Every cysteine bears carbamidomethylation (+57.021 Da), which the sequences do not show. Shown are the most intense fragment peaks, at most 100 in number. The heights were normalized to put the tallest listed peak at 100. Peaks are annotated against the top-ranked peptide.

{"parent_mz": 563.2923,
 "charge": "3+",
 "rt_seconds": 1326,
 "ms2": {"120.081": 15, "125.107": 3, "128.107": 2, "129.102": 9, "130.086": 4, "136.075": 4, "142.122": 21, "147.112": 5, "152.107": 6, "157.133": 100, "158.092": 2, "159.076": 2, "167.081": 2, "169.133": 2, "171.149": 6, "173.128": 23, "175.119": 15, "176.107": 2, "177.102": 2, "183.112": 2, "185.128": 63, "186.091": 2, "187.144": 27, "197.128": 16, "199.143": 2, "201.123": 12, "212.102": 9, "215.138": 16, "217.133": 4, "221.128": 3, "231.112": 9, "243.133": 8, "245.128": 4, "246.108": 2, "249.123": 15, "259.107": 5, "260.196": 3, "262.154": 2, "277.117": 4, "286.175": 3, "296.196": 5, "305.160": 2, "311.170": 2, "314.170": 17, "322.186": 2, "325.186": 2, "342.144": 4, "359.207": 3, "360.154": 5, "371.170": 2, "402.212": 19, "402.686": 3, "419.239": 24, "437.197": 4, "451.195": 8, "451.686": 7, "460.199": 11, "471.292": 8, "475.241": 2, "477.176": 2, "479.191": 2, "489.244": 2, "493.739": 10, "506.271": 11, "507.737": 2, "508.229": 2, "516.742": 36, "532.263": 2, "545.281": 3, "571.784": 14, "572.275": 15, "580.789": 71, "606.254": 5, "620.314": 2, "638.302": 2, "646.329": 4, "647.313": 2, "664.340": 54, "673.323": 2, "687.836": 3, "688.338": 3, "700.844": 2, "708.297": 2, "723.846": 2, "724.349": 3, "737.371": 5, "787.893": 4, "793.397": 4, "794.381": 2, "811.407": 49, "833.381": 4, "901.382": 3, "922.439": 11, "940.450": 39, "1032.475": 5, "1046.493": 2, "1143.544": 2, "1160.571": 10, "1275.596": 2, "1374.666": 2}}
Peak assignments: none
First choice: unassigned
Neutral mass: 1686.855 Da

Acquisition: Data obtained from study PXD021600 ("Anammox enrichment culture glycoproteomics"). The study covers Candidatus Kuenenia stuttgartensis and Candidatus Brocadia sapporoensis. The study characterises the surface-layer protein glycosylation of anammox bacteria, mainly Ca. Kuenenia stuttgartiensis, using a new untargeted glycoproteomics approach that bins glycan masses from high-resolution shotgun proteomics data. Enrichment culture biomass and a gel-isolated putative surface-layer protein of Ca. Brocadia sapporoensis were analysed. Sample details: material: enrichment culture biomass. The digesting enzyme was trypsin. The peptide ions were fragmented by HCD; the mass spectrometer was Q Exactive.